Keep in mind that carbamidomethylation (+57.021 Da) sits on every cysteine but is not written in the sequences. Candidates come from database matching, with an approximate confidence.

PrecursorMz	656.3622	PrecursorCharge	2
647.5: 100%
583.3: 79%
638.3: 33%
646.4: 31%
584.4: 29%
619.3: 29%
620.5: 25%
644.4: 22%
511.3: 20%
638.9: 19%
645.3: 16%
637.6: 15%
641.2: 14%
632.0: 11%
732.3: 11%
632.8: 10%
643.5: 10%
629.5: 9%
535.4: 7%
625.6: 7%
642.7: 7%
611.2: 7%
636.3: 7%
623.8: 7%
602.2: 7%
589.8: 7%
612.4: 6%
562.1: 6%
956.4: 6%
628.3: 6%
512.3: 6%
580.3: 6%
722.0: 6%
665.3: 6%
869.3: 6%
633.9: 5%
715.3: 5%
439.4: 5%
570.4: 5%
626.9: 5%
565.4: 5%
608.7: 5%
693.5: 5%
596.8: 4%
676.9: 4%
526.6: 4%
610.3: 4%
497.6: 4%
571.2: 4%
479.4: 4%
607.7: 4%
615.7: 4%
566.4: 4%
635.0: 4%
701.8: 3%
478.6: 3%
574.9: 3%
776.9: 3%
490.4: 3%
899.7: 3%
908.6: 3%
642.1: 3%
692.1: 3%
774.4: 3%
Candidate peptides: {"EIISHISQHGGK(+6.02)": "99%"}
Error: +4.6 ppm | Share of listed intensity explained: 23% | Bonds covered: 4 of 11
Annotated peaks: 580.3 is b5, 619.3 is y6, 647.5 is prec-18^2, 693.5 is b6, 732.3 is y7, 908.6 is b8, 956.4 is y9

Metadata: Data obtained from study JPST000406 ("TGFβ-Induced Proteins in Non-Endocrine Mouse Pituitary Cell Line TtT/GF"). Derived from Mus musculus. Recorded for this sample: strain: TtT/GF; material: cultured cells; silac mix: vehicle (light) and SB431542 TGFβ receptor I inhibitor (heavy); fraction: fraction 16. Enzyme: trypsin. Recorded on LTQ Orbitrap. Fragment masses are of low resolution, good to about 0.5 m/z.